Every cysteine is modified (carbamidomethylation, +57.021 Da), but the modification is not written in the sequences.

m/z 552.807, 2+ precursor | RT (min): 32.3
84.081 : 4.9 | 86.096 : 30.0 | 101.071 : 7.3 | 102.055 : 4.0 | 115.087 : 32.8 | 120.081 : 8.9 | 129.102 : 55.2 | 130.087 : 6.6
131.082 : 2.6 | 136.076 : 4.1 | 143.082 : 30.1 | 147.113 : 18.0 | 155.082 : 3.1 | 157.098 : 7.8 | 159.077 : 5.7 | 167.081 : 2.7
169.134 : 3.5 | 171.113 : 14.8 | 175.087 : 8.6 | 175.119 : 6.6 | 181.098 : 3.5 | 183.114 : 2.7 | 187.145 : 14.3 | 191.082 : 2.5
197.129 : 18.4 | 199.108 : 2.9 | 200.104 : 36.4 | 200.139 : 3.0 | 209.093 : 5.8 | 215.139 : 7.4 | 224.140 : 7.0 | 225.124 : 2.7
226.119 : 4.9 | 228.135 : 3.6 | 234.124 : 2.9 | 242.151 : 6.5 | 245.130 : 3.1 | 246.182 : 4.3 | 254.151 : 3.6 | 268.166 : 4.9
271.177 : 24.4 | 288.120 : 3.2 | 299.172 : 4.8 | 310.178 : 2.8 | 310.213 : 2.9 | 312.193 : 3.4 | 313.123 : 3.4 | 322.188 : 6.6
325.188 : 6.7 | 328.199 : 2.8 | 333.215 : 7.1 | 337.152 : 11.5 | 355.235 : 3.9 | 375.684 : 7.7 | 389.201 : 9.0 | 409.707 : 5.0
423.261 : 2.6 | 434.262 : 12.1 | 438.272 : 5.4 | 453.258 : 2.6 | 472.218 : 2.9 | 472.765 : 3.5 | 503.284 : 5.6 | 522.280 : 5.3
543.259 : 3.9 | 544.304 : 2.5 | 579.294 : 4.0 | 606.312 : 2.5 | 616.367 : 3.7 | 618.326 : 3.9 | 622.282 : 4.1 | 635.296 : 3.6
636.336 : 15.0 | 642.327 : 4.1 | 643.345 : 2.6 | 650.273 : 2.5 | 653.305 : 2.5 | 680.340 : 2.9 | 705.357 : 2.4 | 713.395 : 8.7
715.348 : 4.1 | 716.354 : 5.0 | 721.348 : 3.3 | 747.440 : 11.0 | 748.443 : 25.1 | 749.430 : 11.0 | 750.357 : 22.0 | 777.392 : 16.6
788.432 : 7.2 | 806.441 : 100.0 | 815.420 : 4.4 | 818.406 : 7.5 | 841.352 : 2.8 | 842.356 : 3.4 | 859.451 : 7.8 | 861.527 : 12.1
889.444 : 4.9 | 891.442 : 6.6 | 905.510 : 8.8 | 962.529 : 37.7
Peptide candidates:
1) AAGVGLW[Oxidation]TSVK (0.90)
Modified residues: oxidation on W7
Molecular formula: C50H81N13O15
Calculated monoisotopic mass: 1103.5975 Da
Bonds covered: 8 of 10
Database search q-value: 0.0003
Neutral mass: 1103.599 Da
Residues the ladder does not order: G5-L6
Ion assignments: [(84.081, "imm(K-NH3)"), (86.096, "imm(L/I)"), (115.087, "a2"), (129.102, "y1-H2O"), (130.087, "y1-NH3"), (143.082, "b2"), (147.113, "y1"), (157.098, "internal GV"), (171.113, "internal GL"), (200.104, "b3"), (228.135, "internal AGV"), (246.182, "y2"), (271.177, "a4"), (299.172, "b4"), (333.215, "y3"), (434.262, "y4"), (453.258, "y8++"), (472.765, "y9-H2O++"), (618.326, "y5-H2O"), (636.336, "y5"), (788.432, "y7-H2O"), (806.441, "y7"), (905.510, "y8"), (962.529, "y9")]

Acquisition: Sample species: Prevotella intermedia ATCC 25611 = DSM 20706. The sample: strain: ATCC 25611. Proteolytic enzyme: trypsin. The spectra were recorded on Orbitrap Fusion Lumos.